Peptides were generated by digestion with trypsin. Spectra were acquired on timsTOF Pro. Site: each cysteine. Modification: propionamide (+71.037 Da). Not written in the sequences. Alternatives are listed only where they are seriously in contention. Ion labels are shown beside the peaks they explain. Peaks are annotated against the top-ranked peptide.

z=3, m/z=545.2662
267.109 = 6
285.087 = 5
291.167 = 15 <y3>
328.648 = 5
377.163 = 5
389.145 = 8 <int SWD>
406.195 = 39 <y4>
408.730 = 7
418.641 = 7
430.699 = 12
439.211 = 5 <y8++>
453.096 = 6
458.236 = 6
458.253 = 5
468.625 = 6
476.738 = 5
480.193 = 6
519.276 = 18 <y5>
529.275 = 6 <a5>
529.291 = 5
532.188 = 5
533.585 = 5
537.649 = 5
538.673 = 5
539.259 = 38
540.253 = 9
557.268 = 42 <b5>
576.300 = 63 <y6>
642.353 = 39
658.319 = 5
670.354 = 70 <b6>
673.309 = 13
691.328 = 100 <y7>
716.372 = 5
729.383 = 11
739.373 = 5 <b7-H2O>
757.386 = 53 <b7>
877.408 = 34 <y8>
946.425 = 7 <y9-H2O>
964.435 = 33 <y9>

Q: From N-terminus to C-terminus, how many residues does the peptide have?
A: Residue count: 15.

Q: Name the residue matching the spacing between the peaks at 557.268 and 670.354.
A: With a residue mass of 113.084, leucine or isoleucine (L/I) matches the gap of 113.086.

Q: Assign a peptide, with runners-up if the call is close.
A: N(+0.98)RPTSISWDGLDSGK
Chance of being right: 90%
Not ruled out: none found

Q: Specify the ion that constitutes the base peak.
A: For m/z 691.328, the assignment is y7: the last 7 residues (DGLDSGK), charge 1+.

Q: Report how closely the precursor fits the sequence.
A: Calculation gives m/z 545.2654, hence an error of +1.5 ppm.